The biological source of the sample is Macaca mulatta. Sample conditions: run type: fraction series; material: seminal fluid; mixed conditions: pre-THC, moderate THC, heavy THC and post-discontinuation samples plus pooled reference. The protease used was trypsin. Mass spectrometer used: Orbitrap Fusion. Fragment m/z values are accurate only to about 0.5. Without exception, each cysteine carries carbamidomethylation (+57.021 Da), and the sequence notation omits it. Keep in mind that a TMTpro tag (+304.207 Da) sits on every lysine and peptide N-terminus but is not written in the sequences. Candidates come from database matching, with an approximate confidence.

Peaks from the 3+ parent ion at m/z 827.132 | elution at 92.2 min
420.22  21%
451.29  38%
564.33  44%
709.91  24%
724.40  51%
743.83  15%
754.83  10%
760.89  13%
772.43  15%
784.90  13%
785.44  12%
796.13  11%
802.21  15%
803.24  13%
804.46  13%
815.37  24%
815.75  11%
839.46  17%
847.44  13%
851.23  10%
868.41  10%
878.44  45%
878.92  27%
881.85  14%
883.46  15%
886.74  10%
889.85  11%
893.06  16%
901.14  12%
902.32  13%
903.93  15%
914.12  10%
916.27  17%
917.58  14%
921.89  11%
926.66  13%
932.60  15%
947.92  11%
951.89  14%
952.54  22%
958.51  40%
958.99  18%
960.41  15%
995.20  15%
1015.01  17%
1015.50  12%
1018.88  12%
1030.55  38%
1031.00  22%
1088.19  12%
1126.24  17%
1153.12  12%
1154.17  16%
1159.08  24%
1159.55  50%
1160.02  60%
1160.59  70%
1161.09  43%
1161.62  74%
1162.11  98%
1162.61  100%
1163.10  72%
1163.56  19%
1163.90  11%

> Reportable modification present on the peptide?
No reportable modification.

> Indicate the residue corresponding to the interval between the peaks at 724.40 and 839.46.
The two peaks differ by 115.06; this matches aspartate (D), residue mass 115.03.

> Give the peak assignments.
  420.22 b1
  451.29 y1
  564.33 y2 or b3
  709.91 y6^2
  724.40 y3
  760.89 y7^2
  839.46 y4
  847.44 b5
  878.44 b10^2
  958.51 y10^2 or b11^2
  960.41 b6
  1015.01 b12^2
  1030.55 y12^2

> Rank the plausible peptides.
DGSPWLTFKDCLK
Match confidence: 99%

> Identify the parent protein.
UPAR/Ly6 domain-containing protein (EGK_07063, G7NCX2), residues 87 to 99 (other genes whose proteins hold it: 1).

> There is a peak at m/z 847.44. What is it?
m/z 847.44 is b5: the first 5 residues (DGSPW), charge 1+.

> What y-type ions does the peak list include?
y1, y3, y4, y6, y7 and y12.

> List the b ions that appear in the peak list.
b1, b5, b6, b10 and b12.